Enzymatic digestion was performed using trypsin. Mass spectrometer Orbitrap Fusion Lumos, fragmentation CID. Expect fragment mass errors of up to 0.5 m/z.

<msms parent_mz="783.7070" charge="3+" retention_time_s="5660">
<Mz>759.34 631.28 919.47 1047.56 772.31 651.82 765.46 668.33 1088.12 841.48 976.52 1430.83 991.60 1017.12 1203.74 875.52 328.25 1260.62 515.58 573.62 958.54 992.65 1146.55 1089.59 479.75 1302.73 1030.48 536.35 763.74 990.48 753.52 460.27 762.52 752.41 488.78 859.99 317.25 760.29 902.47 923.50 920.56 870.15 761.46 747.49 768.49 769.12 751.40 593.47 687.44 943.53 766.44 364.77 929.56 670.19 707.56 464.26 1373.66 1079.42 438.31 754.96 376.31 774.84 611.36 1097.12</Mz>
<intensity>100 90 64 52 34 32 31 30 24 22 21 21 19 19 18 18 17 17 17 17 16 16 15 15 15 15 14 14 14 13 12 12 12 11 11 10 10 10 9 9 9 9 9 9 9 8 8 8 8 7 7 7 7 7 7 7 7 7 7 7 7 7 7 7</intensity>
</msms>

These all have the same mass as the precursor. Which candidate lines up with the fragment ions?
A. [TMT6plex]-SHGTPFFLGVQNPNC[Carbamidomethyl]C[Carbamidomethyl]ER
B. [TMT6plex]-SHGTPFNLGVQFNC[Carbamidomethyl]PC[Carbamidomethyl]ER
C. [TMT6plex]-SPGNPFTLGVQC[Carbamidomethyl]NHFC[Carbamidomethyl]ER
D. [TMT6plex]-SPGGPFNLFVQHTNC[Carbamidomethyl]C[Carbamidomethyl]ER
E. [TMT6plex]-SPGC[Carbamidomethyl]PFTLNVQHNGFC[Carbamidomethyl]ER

E, namely [TMT6plex]-SPGC[Carbamidomethyl]PFTLNVQHNGFC[Carbamidomethyl]ER.

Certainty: almost certain, 99%
Matched peaks: y3 +C[Carbamidomethyl]ER (464.26), y4 +F (611.36), y5 +G (668.33), y7 +HN (919.47), y7^2 (460.27), y8 +Q (1047.56), y9 +V (1146.55), y10 +N (1260.62), y11 +L (1373.66), y11^2 (687.44), y14^2 +PFT (859.99), y17^2 +PGC[Carbamidomethyl] (1017.12), b1 +[TMT6plex]-S (317.25), b5^2 (364.77), b6 +F (875.52), b6^2 (438.31), b7 +T (976.52), b8 +L (1089.59), b9 +N (1203.74), b10 +V (1302.73), b10^2 (651.82), b11 +Q (1430.83), b13^2 +HN (841.48), b14^2 +G (870.15), b15^2 +F (943.53), b17^2 +C[Carbamidomethyl]E (1088.12), y7-NH3 (902.47), y8-NH3 (1030.48), b7-H2O (958.54), b9-H2O^2 (593.47), y14^3 or y9^2 (573.62), y7 isotope (920.56)